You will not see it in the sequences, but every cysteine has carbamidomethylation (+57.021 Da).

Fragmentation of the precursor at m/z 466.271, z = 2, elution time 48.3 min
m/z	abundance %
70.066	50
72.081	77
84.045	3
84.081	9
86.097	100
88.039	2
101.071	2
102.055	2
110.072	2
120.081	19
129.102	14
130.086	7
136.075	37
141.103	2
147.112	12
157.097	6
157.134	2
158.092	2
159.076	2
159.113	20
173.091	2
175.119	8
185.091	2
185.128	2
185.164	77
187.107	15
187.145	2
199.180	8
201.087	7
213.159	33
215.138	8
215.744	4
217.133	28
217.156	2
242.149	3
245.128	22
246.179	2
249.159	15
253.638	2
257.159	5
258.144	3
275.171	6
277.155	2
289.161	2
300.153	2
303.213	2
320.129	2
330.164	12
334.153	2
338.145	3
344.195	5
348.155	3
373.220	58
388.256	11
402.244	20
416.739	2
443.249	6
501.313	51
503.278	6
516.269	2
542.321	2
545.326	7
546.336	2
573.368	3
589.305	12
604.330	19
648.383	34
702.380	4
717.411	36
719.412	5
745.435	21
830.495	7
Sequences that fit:
  VSPFVINR, 0.99
Molecular formula: C43H70N12O11; Calculated monoisotopic mass: 930.5287 Da; Matched intensity: 56%; Protein match: Serpin domain-containing protein (A0A7M7H4H3); Protein's organism: Nasonia vitripennis; Order taken from the database: none
Fragment ions: 70.07 -> immonium P | 72.08 -> immonium V | 86.10 -> immonium L/I | 120.08 -> immonium F | 157.10 -> internal-SP-CO | 158.09 -> y(1)-NH3 | 159.11 -> a(2) | 175.12 -> y(1) | 185.09 -> internal-SP | 187.11 -> b(2) | 217.13 -> internal-PF-CO | 245.13 -> internal-PF | 289.16 -> y(2) | 344.20 -> internal-PFV | 373.22 -> y(6)(2+) | 402.24 -> y(3) | 416.74 -> y(7)(2+) | 501.31 -> y(4) | 648.38 -> y(5) | 745.44 -> y(6)
Likely co-fragmented peptide: VLLTDLQK, charge 2, m/z 465.29; its peaks: 147.11 -> y(1) | 213.16 -> b(2) | 275.17 -> y(2) | 388.26 -> y(3) | 503.28 -> y(4) | 542.32 -> b(5) | 604.33 -> y(5) | 717.41 -> y(6) | 830.50 -> y(7)

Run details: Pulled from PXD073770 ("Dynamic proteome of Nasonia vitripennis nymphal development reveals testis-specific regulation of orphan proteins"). Derived from Nasonia vitripennis. Enzyme: trypsin. Acquired on Q Exactive HF.